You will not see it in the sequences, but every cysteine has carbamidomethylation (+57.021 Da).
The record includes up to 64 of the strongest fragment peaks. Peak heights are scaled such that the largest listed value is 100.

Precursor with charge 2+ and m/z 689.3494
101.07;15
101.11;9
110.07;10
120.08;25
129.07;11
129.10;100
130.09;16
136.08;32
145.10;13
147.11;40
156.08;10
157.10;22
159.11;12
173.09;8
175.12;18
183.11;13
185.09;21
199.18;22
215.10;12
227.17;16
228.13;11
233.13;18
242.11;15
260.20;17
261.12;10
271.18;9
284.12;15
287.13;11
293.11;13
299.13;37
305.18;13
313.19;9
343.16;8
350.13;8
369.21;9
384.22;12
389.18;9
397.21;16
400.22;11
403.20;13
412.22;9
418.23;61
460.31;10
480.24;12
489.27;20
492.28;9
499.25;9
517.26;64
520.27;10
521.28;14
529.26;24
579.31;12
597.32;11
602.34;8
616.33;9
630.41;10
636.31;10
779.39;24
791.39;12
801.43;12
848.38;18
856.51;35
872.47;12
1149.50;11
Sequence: GAVDYAAQLAPSSK, 99%
Mods: none; Formula: C60H96N16O21; Calculated mass: 1376.6936 Da; Matched intensity: 37%; Organism: Nitrospira moscoviensis; Precursor neutral mass: 1376.684 Da
Marked peaks: a2 101.07, imm(K) 101.11, b2 129.07, y1-H2O 129.10, y1-NH3 130.09, imm(Y) 136.08, y1 147.11, b3 228.13, internal-AQL 313.19, b4 343.16, internal-DYA 350.13, internal-LAPS 369.21, internal-AAQL 384.22, y4-H2O 400.22, y4 418.23, y5 489.27, y6 602.34, y12-H2O^2 616.33, y8 801.43, y9 872.47
Likely interfering peptide: KYEVPEGITVIK [z=2] - y2 260.20, y4 460.31, b4 520.27, y6 630.41, y8 856.51

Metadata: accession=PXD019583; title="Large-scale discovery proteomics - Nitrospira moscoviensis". Sample: Nitrospira moscoviensis. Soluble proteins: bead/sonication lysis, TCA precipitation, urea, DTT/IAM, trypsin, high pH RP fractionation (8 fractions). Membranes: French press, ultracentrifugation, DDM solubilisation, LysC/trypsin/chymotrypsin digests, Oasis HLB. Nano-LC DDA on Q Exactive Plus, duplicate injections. enzyme=trypsin.